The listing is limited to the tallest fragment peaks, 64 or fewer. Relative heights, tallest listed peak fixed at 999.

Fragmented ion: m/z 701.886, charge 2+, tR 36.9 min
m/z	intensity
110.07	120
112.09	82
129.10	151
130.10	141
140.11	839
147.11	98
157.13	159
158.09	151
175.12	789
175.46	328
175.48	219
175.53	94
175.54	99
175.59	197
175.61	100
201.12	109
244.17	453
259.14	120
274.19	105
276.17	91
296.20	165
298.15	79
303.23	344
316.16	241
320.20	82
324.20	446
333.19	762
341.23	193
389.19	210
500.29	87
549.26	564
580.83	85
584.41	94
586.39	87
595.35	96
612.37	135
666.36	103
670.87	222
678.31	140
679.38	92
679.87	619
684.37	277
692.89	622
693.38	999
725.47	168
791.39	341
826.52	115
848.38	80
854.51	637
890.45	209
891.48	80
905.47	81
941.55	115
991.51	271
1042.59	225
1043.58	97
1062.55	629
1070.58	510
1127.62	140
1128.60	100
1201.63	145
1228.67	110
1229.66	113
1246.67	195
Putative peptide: K[Propionyl]RATVLESEGTR
Confidence: fair
Could also be: [Propionyl]-KRATVLESEGTR - speculative
Localization is not certain.
Protein match: Stomatin-like protein 2, mitochondrial (STOML2, Q9UJZ1) | Residues: 200-211
Peak labels under the best match:
imm R-NH3 112.09
a1+ 157.13
y1-NH3+ 158.09
y1+ 175.12
internal-TV 201.12
y2-NH3+ 259.14
y2+ 276.17
y3-NH3+ 316.16
b2-NH3+ 324.20
y3+ 333.19
b2+ 341.23
y5+ 549.26
b5-NH3+ 595.35
b5+ 612.37
y6+ 678.31
parent-H2O++ 692.89
parent-NH3++ 693.38
b6+ 725.47
y7+ 791.39
a7+ 826.52
b7+ 854.51
y8+ 890.45
b8+ 941.55
y9+ 991.51
a9+ 1042.59
y10+ 1062.55
b9+ 1070.58
b10+ 1127.62
y11-NH3+ 1201.63
b11+ 1228.67

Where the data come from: The sample derives from Homo sapiens. Proteolytic enzyme: trypsin. MS/MS on Q Exactive HF, fragmentation by HCD.